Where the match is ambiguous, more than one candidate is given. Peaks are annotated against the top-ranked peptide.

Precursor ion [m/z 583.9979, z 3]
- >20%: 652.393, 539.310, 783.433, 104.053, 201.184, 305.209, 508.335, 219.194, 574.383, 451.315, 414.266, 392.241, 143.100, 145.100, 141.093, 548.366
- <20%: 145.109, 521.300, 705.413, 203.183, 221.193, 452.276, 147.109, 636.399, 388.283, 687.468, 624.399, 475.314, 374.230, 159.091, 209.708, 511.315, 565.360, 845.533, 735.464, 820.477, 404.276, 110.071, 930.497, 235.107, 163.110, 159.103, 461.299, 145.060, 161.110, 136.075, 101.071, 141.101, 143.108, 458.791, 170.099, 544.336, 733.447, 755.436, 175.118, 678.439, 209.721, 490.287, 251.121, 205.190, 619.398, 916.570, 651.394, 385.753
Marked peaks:
| m/z | ion |
|---|---|
| 548.366 | y2 |
| 733.447 | y4 |
| 820.477 | y5 |
| 392.241 | b1 |
| 539.310 | b2 |
| 652.393 | b3 |
| 783.433 | b4 |
| 930.497 | b5 |
| 521.300 | b2-H2O |
| 511.315 | a2 |
| 624.399 | a3 |
| 755.436 | a4 |
| 705.413 | internal SGQK[iTRAQ8plex] |
| 101.071 | imm(Q) |
| 104.053 | imm(M) |
| 305.209 | intact tag |
Candidate peptides:
1) [iTRAQ8plex]-SFIMFSGQK[iTRAQ8plex]P | 99%
Elemental formula: C67[13C]14H128N18[15N]2O20S
Calculated mass: 1748.9745 Da
Matched intensity: 41%
Order taken from the database: G7-Q8, K9-P10

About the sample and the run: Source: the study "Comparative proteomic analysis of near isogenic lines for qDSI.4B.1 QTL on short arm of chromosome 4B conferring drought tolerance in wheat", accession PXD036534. The origin of the sample is Triticum aestivum. Digestion of the proteins employed trypsin. The experiment used Q Exactive HF as its mass spectrometer.